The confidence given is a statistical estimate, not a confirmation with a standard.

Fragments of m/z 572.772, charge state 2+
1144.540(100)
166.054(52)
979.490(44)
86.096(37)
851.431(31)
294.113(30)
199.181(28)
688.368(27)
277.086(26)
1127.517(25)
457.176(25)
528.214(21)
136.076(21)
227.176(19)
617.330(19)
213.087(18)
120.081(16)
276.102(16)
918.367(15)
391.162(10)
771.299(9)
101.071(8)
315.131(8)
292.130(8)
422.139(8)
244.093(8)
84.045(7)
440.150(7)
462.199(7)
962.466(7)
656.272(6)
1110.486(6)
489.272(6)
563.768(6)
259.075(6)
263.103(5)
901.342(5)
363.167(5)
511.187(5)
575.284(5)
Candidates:
- LLFDQAYQM[Oxidation] [high, 99%]
Chemical formula: C52H77N11O16S; Matched intensity: 91%; Bond coverage: 7 of 8; From protein: ATPase family AAA domain-containing protein 2 (ATAD2, Q6PL18); Location: 515-523; Taxon: Homo sapiens; Observed mass: 1143.529 Da; Order not fixed by the main ion series: none
Peak annotations:
84.05: imm(Q-NH3)
86.10: imm(L/I)
101.07: imm(Q)
120.08: imm(F)
136.08: imm(Y)
166.05: y1+
199.18: a2+
227.18: b2+
244.09: DQ internal
263.10: FD internal
276.10: y2-H2O+
277.09: y2-NH3+
292.13: YQ internal
294.11: y2+
315.13: DQA internal
363.17: QAY internal
391.16: FDQ internal
440.15: y3-NH3+
457.18: y3+
462.20: FDQA internal
489.27: b4+
511.19: y4-NH3+
528.21: y4+
563.77: precursor-H2O++
617.33: b5+
656.27: y5+
688.37: b6+
771.30: y6+
851.43: b7+
901.34: y7-NH3+
918.37: y7+
962.47: b8-NH3+
979.49: b8+
1144.54: precursor+

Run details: Species: Homo sapiens. Protease: none. The instrument used was Orbitrap Fusion.